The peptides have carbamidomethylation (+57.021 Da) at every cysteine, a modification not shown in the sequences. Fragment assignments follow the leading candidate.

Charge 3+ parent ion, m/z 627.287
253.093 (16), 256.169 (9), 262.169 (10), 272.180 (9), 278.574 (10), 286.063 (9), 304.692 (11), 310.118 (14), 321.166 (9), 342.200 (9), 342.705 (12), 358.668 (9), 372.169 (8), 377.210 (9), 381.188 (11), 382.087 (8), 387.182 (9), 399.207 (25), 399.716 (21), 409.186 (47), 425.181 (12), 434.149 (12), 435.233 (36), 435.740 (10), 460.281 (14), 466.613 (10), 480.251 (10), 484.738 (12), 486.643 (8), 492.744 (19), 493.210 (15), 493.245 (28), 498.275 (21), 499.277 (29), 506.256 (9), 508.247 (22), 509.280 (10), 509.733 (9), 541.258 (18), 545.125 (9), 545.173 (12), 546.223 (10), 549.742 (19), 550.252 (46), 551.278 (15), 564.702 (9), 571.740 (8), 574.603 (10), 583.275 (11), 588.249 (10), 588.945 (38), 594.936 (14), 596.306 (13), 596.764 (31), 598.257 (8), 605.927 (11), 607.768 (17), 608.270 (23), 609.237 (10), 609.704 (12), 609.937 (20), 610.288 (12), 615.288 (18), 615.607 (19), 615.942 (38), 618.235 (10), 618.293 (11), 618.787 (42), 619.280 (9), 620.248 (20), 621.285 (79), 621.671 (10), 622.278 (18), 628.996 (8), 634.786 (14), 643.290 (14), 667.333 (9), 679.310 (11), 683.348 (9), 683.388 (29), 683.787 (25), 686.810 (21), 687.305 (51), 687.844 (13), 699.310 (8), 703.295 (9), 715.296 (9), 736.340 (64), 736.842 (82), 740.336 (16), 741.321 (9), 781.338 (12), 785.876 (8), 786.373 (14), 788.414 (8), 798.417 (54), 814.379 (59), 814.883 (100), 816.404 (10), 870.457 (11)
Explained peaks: 399.207 y3 +HSR | 498.275 y4 +V | 683.388 y6 +GK | 342.200 y6^2 | 798.417 y7 +D | 399.716 y7^2 | 435.233 y8^2 +A | 492.744 y9^2 +D | 550.252 y10^2 +D | 607.768 y11^2 +D | 643.290 y12^2 +A | 686.810 y13^2 +S | 736.340 y14^2 +V | 785.876 y15^2 +V | 814.379 y16^2 +G | 588.945 y17^3 +H | 253.093 b2 +DH | 310.118 b3 +G | 409.186 b4 +V | 508.247 b5 +V | 781.338 b8 +SAD | 741.321 b15^2 | 541.258 y10-H2O^2 | 634.786 y12-NH3^2 | 381.188 a4 | 480.251 a5 | 621.285 precursor-H2O^3 | 608.270 y11^2 M+1 | 736.842 y14^2 M+1 | 786.373 y15^2 M+1 | 814.883 y16^2 M+1
Rank 1: DHGVVSADDDADGKVHSR
How sure: 0.99
Explained intensity: 50%; Bonds covered: 14 of 17

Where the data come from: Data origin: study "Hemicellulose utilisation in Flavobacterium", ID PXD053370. Taxonomy: Flavobacterium sp. F52. Sample conditions: strain: DSM2064 (UW101); material: whole cells; medium: minimal A medium with xyloglucan. The digest was prepared with trypsin. These spectra were measured on Orbitrap Fusion.